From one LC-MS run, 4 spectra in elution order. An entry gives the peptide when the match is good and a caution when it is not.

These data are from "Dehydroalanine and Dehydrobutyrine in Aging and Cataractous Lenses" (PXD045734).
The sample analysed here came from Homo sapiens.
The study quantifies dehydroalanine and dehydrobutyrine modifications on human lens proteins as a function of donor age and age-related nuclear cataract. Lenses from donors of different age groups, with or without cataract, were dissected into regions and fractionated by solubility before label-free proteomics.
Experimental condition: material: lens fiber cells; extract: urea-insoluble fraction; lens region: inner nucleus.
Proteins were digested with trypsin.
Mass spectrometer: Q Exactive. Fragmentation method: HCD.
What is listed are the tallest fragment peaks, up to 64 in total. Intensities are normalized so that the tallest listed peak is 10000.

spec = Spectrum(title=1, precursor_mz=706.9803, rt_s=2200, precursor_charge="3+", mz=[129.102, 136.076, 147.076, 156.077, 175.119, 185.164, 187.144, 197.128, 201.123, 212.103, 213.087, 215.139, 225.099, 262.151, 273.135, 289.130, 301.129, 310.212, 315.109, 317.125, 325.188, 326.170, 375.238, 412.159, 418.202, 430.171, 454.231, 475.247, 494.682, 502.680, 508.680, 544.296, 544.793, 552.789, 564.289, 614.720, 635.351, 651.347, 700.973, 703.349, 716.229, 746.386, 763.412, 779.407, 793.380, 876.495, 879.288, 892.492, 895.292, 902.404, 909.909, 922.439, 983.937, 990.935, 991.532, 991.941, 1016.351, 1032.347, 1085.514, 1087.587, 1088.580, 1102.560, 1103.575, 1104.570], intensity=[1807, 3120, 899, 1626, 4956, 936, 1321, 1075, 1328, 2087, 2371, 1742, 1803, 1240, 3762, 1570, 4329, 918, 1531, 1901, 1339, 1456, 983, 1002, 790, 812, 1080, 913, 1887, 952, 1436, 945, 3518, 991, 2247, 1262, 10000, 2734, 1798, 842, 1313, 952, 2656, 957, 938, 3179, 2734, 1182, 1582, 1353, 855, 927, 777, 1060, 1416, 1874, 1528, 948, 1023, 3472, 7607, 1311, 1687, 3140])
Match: HYEC[Carbamidomethyl]SSDH[Oxidation]PNLQPYLSR
Posterior probability: 40%
Alternatives: HYEC[Carbamidomethyl]SSDHP[Oxidation]NLQPYLSR - 30%
Interpreted peaks (first sequence): imm Y (136.076) | y1 (175.119) | y2 (262.151) | a2 (273.135) | b2 (301.129) | int PNL (325.188) | y3 (375.238) | b3-H2O (412.159) | b3 (430.171) | y9 2+ (544.296) | y5 (635.351) | parent-H2O 3+ (700.973) | y6-NH3 (746.386) | y6 (763.412) | y7 (876.495) | b7 (879.288) | y15 2+ (909.909) | b8 (1032.347) | y9 (1087.587)

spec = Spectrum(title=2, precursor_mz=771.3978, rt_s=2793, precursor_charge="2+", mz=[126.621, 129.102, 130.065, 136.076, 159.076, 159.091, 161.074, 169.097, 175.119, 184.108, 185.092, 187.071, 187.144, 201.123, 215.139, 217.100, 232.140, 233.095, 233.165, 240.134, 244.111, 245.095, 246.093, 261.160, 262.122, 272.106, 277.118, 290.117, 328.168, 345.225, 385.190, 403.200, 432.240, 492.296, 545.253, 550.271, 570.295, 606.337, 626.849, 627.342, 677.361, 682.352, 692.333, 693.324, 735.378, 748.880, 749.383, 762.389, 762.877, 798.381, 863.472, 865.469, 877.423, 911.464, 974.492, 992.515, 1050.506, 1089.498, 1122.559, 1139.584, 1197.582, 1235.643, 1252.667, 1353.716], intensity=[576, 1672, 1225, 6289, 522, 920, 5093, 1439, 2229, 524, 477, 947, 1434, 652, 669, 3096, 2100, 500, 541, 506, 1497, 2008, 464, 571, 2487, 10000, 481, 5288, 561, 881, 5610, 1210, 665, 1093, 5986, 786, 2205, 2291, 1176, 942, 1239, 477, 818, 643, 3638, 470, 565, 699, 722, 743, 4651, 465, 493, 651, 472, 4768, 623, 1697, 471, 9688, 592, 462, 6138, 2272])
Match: [Carbamidomethyl]-MTIFEKENFIGR
Posterior probability: 85%
Alternatives: M[Carbamidomethyl]TIFEKENFIGR - 5%
Modifications: carbamidomethylation on the N-terminus; From protein: Beta-crystallin A3 (CRYBA1, P05813); Residues: 126-137
Interpreted peaks (first sequence): a1 (161.074) | y1 (175.119) | int TI-CO (187.144) | int TI (215.139) | y2 (232.140) | int IF-CO (233.165) | int IF (261.160) | a2 (262.122) | b2-H2O (272.106) | int FE (277.118) | b2 (290.117) | y3 (345.225) | b3-H2O (385.190) | b3 (403.200) | y7 2+ (432.240) | y4 (492.296) | b4 (550.271) | y9 2+ (570.295) | y5 (606.337) | y11 2+ (677.361) | y6 (735.378) | parent-H2O 2+ (762.389) | parent-NH3 2+ (762.877) | y7 (863.472) | y8 (992.515) | y9-NH3 (1122.559) | y9 (1139.584) | y10-NH3 (1235.643) | y10 (1252.667) | y11 (1353.716)

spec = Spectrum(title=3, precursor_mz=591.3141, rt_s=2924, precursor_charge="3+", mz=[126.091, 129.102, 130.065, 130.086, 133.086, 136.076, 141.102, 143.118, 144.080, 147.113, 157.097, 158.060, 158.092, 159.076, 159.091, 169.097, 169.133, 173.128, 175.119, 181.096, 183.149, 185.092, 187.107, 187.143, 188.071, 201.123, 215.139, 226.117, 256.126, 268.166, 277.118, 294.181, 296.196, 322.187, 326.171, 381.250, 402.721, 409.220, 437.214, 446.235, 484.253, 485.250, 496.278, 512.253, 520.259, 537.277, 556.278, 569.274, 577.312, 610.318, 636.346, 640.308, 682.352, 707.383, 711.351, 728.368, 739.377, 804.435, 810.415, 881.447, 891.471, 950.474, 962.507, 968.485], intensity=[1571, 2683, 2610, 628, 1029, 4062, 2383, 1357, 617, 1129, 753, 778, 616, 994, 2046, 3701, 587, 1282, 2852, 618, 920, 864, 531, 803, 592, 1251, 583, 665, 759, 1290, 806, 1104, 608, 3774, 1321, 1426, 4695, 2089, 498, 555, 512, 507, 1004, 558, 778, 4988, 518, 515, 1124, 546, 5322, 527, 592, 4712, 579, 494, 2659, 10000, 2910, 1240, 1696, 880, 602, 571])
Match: [Acetyl]-KPIDWGAASPAVQSFR
Posterior probability: 30%
Alternatives: K[Acetyl]PIDWGAASPAVQSFR - 25%
Interpreted peaks (first sequence): int PA-CO (141.102) | a1 (143.118) | int SP-CO (157.097) | y1-NH3 (158.092) | int AS (159.076) | imm W (159.091) | int PA (169.097) | y1 (175.119) | int SP (185.092) | b2 (268.166) | y2 (322.187) | int PID (326.171) | b3 (381.250) | y7 2+ (402.721) | y3 (409.220) | y8 2+ (446.235) | b4 (496.278) | int PIDW (512.253) | y4 (537.277) | int PIDWG (569.274) | y5 (636.346) | int PIDWGA (640.308) | b5 (682.352) | y6 (707.383) | b6 (739.377) | y7 (804.435) | b7 (810.415) | b8 (881.447) | y8 (891.471) | b9-H2O (950.474) | y9 (962.507) | b9 (968.485)

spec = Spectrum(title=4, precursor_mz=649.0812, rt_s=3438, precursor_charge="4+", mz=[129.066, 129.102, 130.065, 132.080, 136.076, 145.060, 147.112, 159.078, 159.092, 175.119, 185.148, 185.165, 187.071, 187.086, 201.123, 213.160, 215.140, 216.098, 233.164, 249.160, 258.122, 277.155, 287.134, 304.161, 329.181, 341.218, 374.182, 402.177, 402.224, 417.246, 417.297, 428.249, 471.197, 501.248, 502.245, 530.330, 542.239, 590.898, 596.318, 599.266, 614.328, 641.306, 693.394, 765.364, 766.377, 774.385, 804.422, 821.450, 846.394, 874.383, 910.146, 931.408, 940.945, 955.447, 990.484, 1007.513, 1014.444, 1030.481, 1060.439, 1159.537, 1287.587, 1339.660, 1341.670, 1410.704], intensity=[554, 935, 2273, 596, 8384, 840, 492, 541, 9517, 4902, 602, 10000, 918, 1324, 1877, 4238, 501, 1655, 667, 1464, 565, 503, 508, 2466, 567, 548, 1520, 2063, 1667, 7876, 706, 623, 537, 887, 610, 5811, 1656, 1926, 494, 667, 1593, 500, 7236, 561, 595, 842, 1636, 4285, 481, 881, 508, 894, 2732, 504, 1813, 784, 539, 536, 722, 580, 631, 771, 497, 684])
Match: VLSGAWVGFEHAGFQGQ[Deamidated]QYILER
Posterior probability: 80%
Alternatives: VLSGAWVGFEHAGFQ[Deamidated]GQQYILER - 15%
From protein: Beta-crystallin A4 (CRYBA4, P53673); Residues: 49-71
Interpreted peaks (first sequence): int GA (129.066) | imm Y (136.076) | int SG (145.060) | imm W (159.092) | y1 (175.119) | a2 (185.165) | int GQ[Deamidated] (187.071) | int LS (201.123) | b2 (213.160) | int SGA (216.098) | int YI-CO (249.160) | int AW (258.122) | int YI (277.155) | y2-NH3 (287.134) | y2 (304.161) | int LSGA (329.181) | int SGAW (402.177) | y6-H2O 2+ (402.224) | y3 (417.246) | b5 (428.249) | int GFEH (471.197) | y4 (530.330) | b6-H2O (596.318) | b6 (614.328) | y5 (693.394) | y20 3+ (765.364) | y13 2+ (774.385) | y6-NH3 (804.422) | y6 (821.450) | y16 2+ (940.945) | y17 2+ (990.484) | y8 (1007.513) | y11 (1339.660) | y12 (1410.704)